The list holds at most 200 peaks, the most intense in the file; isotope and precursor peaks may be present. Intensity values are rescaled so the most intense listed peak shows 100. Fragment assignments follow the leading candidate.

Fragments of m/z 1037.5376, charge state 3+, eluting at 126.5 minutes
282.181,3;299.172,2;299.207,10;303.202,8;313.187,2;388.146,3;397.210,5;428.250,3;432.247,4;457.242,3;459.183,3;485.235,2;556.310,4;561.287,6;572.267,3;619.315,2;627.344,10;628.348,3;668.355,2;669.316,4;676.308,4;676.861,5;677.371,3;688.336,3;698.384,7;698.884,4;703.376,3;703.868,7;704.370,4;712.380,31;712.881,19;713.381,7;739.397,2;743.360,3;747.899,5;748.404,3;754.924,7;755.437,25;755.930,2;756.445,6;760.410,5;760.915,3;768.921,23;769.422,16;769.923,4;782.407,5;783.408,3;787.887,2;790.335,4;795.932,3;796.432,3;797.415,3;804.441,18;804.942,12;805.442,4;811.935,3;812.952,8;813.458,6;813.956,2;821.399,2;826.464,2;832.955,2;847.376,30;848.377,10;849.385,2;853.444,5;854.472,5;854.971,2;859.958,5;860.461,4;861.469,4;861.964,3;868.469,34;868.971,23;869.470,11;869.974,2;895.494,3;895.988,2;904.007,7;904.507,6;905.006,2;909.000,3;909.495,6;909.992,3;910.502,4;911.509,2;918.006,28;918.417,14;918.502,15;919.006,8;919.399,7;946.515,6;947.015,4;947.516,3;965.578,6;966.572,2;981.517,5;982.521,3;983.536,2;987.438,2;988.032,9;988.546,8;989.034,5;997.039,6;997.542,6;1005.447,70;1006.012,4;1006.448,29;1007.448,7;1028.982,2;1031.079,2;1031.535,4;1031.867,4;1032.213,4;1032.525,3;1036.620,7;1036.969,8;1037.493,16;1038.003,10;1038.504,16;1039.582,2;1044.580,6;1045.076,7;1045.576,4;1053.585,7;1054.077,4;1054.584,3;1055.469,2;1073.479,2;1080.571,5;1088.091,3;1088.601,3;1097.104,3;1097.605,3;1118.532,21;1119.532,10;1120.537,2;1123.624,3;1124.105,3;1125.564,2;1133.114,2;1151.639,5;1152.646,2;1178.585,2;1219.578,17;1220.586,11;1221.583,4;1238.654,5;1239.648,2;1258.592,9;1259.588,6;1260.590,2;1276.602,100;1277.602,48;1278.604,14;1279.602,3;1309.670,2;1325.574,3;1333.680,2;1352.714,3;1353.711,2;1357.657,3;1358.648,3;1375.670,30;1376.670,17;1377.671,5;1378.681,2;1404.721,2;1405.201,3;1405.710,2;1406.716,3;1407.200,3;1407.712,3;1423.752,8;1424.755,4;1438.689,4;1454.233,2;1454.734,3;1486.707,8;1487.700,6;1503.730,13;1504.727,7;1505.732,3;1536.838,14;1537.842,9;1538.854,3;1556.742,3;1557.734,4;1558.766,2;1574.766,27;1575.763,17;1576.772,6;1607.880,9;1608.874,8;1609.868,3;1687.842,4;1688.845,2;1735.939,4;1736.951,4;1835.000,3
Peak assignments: 282.181: b2-NH3, 299.172: int NAI, 299.207: b2, 303.202: y3, 313.187: int IAQ, 388.146: int ADSN, 397.210: int PIAD, 428.250: b3, 432.247: y4, 457.242: int EQAK, 556.310: b4, 561.287: y5, 627.344: b5, 628.348: b5 13C, 668.355: b12-NH3²⁺, 676.308: y6, 676.861: b12²⁺, 688.336: y14²⁺, 703.376: b13-H2O²⁺, 703.868: b13-NH3²⁺, 704.370: b13-NH3²⁺ 13C, 712.380: b13²⁺, 712.881: b13²⁺ 13C, 713.381: b13²⁺ 13C2, 743.360: y15-H2O²⁺, 755.437: b6, 756.445: b6 13C, 760.410: b14-NH3²⁺, 760.915: b14-NH3²⁺ 13C, 768.921: b14²⁺, 769.422: b14²⁺ 13C, 769.923: b14²⁺ 13C2, 787.887: y16²⁺, 795.932: b15-NH3²⁺, 796.432: b15-NH3²⁺ 13C, 804.441: b15²⁺, 804.942: b15²⁺ 13C, 805.442: b15²⁺ 13C2, 847.376: y8, 848.377: y8 13C, 849.385: y8 13C2, 859.958: b16-NH3²⁺, 860.461: b16-NH3²⁺ 13C, 868.469: b16²⁺, 868.971: b16²⁺ 13C, 869.470: b16²⁺ 13C2, 869.974: b16²⁺ 13C3, 909.000: b17-H2O²⁺, 909.495: b17-NH3²⁺, 909.992: b17-NH3²⁺ 13C, 910.502: b17-NH3²⁺ 13C2, 918.006: b17²⁺, 918.417: y9, 918.502: b17²⁺ 13C, 919.006: b17²⁺ 13C2, 946.515: b18²⁺, 947.015: b18²⁺ 13C, 947.516: b18²⁺ 13C2, 965.578: b8, 987.438: y10-H2O, 988.032: b19-H2O²⁺, 997.039: b19²⁺, 997.542: b19²⁺ 13C, 1005.447: y10, 1006.448: y10 13C, 1007.448: y10 13C2, 1028.982: y21-H2O²⁺, 1031.535: prec-H2O³⁺, 1031.867: prec-H2O³⁺ 13C, 1044.580: b20-H2O²⁺, 1045.076: b20-H2O²⁺ 13C, 1045.576: b20-H2O²⁺ 13C2, 1053.585: b20²⁺, 1088.091: b21-H2O²⁺, 1088.601: b21-H2O²⁺ 13C, 1097.104: b21²⁺, 1097.605: b21²⁺ 13C, 1118.532: y11, 1119.532: y11 13C, 1120.537: y11 13C2, 1124.105: b22-NH3²⁺, 1151.639: b10, 1152.646: b10 13C, 1178.585: y24²⁺, 1219.578: y12, 1220.586: y12 13C, 1221.583: y12 13C2, 1258.592: y13-H2O, 1259.588: y13-H2O 13C, 1260.590: y13-H2O 13C2, 1276.602: y13, 1277.602: y13 13C, 1278.604: y13 13C2, 1279.602: y13 13C3, 1352.714: b12, 1353.711: b12 13C, 1357.657: y14-H2O, 1358.648: y14-NH3, 1375.670: y14, 1376.670: y14 13C, 1377.671: y14 13C2, 1378.681: y14 13C3, 1423.752: b13, 1424.755: b13 13C, 1454.233: b28²⁺, 1454.734: b28²⁺ 13C, 1486.707: y15-NH3, 1487.700: y15-NH3 13C, 1503.730: y15, 1504.727: y15 13C, 1505.732: y15 13C2, 1536.838: b14, 1537.842: b14 13C, 1538.854: b14 13C2, 1556.742: y16-H2O, 1557.734: y16-NH3, 1574.766: y16, 1575.763: y16 13C, 1576.772: y16 13C2, 1607.880: b15, 1608.874: b15 13C, 1609.868: b15 13C2, 1687.842: y17, 1688.845: y17 13C, 1735.939: b16, 1736.951: b16 13C, 1835.000: b17
Possible sequences:
1. IK(+57.02)EQAKPIADSNAIAQVGTISAGNDEEVGK (speculative, 35%)
2. (+57.02)-IKEQAKPIADSNAIAQVGTISAGNDEEVGK (speculative, 35%)
3. something unlisted (speculative, 30%)
Precursor neutral mass: 3109.591 Da

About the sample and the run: Digestion of the proteins employed trypsin. Spectra were acquired by HCD fragmentation; the instrument was Q Exactive.